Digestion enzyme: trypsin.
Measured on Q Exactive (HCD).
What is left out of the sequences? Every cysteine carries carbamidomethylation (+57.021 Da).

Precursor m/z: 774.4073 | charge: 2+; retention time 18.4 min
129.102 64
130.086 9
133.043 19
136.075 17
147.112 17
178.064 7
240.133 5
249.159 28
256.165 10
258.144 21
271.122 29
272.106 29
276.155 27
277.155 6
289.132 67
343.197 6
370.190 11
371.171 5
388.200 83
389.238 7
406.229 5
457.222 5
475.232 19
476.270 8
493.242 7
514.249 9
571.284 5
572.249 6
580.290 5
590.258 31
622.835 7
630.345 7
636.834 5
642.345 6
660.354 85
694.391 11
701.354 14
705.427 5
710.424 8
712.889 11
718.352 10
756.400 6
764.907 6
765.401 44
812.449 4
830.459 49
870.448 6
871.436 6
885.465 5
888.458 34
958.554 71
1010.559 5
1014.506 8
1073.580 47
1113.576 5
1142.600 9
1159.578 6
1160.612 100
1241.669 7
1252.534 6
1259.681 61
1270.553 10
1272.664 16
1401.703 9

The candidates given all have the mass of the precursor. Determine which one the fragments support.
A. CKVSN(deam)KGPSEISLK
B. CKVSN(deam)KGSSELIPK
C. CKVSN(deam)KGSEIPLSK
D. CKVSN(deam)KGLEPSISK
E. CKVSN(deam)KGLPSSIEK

E, sequence CKVSN(deam)KGLPSSIEK. Matched b and y ions by option: 15 for A, 15 for B, 15 for C, 17 for D and 24 for E.

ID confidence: 99%
Ion assignments:
m/z 1160.612: y11
m/z 660.354: y6
m/z 388.200: b3
m/z 958.554: y9
m/z 289.132: b2
m/z 129.102: y1-H2O
m/z 1259.681: y12
m/z 830.459: y8
m/z 1073.580: y10
m/z 765.401: precursor-H2O++
m/z 888.458: b8
m/z 590.258: b5
m/z 271.122: b2-H2O
m/z 272.106: b2-NH3
m/z 276.155: y2
m/z 258.144: y2-H2O
m/z 133.043: a1
m/z 475.232: b4
m/z 147.112: y1
m/z 1272.664: b12
m/z 701.354: b13++
m/z 370.190: b3-H2O
m/z 694.391: y13++
m/z 718.352: b6
m/z 1401.703: b13
m/z 514.249: internal-PSSIE
m/z 130.086: y1-NH3
m/z 1142.600: y11-H2O
m/z 476.270: y4
m/z 630.345: y12++
m/z 389.238: y3
m/z 1241.669: y12-H2O
m/z 572.249: b5-H2O
m/z 870.448: b8-H2O
m/z 642.345: y6-H2O
m/z 871.436: b8-NH3
m/z 1159.578: b11
m/z 636.834: b12++
m/z 571.284: b11-H2O++
m/z 371.171: b3-NH3
m/z 580.290: b11++
m/z 457.222: b4-H2O
m/z 812.449: y8-H2O